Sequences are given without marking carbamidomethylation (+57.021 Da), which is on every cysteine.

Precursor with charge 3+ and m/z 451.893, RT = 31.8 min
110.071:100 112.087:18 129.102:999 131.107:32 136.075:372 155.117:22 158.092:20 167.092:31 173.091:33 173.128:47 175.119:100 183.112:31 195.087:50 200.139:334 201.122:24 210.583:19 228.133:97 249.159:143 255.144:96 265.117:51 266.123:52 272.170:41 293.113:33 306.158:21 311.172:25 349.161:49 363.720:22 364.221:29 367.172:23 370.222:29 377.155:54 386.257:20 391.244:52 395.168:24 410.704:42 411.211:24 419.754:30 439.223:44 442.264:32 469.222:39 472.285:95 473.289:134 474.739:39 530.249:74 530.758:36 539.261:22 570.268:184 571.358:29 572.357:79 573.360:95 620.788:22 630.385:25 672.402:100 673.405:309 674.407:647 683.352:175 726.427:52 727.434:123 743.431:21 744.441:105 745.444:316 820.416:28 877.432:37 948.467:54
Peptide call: LYEAGHITYMR
Reliability: 0.99
Explained intensity: 26%; Precursor neutral mass: 1352.657 Da; Order taken from the database: none
Peaks accounted for:
mz,ion
175.12,y1
306.16,y2
469.22,y3
570.27,y4
683.35,y5
820.42,y6
877.43,y7
439.22,y7^2+
948.47,y8
474.74,y8^2+
539.26,y9^2+
620.79,y10^2+
158.09,y1-NH3
530.25,y9-H2O^2+
249.16,a2
266.12,int AGH
395.17,int EAGH
110.07,immonium H
112.09,immonium R-NH3
136.08,immonium Y

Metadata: Digestion: trypsin. What were the spectra measured on? Q Exactive HF-X.